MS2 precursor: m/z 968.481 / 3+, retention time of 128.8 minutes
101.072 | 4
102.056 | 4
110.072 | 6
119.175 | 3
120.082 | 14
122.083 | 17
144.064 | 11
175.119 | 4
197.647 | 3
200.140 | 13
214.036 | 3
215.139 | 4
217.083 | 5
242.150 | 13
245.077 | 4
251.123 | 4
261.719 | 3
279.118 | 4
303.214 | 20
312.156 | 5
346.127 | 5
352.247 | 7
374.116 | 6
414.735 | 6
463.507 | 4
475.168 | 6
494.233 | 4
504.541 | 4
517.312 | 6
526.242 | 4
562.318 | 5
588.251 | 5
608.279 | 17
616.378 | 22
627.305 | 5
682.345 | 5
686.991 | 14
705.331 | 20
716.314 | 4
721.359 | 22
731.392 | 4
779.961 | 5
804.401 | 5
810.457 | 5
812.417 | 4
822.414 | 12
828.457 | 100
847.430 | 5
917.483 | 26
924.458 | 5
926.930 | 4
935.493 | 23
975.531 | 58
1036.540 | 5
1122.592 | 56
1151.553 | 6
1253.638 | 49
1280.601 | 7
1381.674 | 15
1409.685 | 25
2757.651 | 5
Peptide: NIEHNITITDEELQMFFPDVVDRK (prob. 0.99)
Chemical formula: C128H199N33O42S
Calculated monoisotopic mass: 2902.4171 Da
Matched intensity: 80%
From protein: KOW domain-containing protein (GSPATT00023145001, A0E3V5)
Species: Paramecium tetraurelia
Interpreted peaks: 303.214 y2 | 517.312 y4 | 616.378 y5 | 731.392 y6 | 828.457 y7 | 414.735 y7++ | 975.531 y8 | 1122.592 y9 | 1253.638 y10 | 1381.674 y11 | 812.417 y13++ | 494.233 b4 | 608.279 b5 | 721.359 b6 | 822.414 b7 | 935.493 b8 | 1036.540 b9 | 1151.553 b10 | 1280.601 b11 | 705.331 b12++ | 810.457 y7-H2O | 682.345 y11-H2O++ | 804.401 b7-H2O | 917.483 b8-H2O | 200.140 a2 | 215.139 int. IT | 217.083 int. TD | 242.150 int. LQ | 245.077 int. DE | 251.123 int. MF-CO | 279.118 int. MF | 312.156 int. PDV | 346.127 int. TDE | 475.168 int. TDEE | 101.072 Q immonium | 102.056 E immonium | 110.072 H immonium | 120.082 F immonium

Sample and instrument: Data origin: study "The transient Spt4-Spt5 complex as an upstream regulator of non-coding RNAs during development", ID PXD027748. The sample derives from Paramecium tetraurelia. Proteolytic enzyme: trypsin. Mass spectrometer used: Q Exactive.